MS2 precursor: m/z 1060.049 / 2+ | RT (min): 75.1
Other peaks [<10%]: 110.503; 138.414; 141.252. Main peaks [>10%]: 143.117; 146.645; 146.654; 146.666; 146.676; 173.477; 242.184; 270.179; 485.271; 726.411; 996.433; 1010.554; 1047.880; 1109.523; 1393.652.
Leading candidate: (+57.02)-LVQSQLGNILSDTDSSSAVK - 0.35; else something unlisted - 0.65
Ion assignments:
143.117	a1
242.184	a2
270.179	b2
485.271	b4
726.411	b6
996.433	y10
1010.554	b9
1109.523	y11

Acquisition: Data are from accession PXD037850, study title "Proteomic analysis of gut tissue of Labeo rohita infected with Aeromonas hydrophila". Sample source (organism): Labeo rohita. Sample details: material: intestine tissue; treatment: vehicle (PBS injection); time: 48 hours post infection. Digestion: trypsin. Instrument: Orbitrap Fusion; fragmentation: HCD.